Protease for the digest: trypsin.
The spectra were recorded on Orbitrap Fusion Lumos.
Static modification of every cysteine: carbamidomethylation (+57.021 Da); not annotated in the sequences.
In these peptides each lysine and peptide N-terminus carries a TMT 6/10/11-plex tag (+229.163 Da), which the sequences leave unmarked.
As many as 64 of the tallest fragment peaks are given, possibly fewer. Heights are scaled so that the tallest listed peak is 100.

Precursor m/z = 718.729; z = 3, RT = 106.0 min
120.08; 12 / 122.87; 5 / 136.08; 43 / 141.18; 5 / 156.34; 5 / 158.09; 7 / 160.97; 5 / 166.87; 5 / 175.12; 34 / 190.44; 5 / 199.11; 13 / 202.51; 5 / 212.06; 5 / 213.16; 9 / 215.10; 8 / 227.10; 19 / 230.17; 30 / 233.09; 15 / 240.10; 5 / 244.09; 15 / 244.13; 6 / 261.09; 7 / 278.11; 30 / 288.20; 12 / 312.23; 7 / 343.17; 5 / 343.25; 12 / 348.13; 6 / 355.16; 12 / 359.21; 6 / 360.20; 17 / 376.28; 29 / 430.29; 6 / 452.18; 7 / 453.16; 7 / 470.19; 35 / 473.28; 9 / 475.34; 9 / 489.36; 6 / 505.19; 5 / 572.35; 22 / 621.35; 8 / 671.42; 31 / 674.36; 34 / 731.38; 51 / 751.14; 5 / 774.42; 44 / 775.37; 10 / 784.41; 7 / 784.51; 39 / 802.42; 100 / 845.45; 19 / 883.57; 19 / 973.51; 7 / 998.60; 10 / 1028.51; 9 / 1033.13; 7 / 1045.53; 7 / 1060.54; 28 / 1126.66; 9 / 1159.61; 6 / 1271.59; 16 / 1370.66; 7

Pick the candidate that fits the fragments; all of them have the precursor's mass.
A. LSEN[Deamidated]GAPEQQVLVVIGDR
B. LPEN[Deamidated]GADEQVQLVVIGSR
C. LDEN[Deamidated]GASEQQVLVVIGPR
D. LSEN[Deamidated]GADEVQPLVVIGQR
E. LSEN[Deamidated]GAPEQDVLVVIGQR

Result: E, LSEN[Deamidated]GAPEQDVLVVIGQR. A count of matched b and y ions gives 9 for A, 2 for B, 2 for C, 12 for D and 17 for E.

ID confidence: 0.98
Annotated peaks:
y1-NH3	158.09
y1	175.12
int PE-CO	199.11
int VL	213.16
int DV	215.10
int PE	227.10
cleaved tag	230.17
int QD	244.09
int VLV	312.23
y3-NH3	343.17
b1	343.25
int PEQ	355.16
y3	360.20
b2	430.29
int PEQD	470.19
y4	473.28
y5	572.35
y6	671.42
b4	674.36
b5	731.38
a6	774.42
b6-H2O	784.41
y7	784.51
b6	802.42
y8	883.57
y9	998.60
b8	1028.51
y10	1126.66
b10	1271.59
b11	1370.66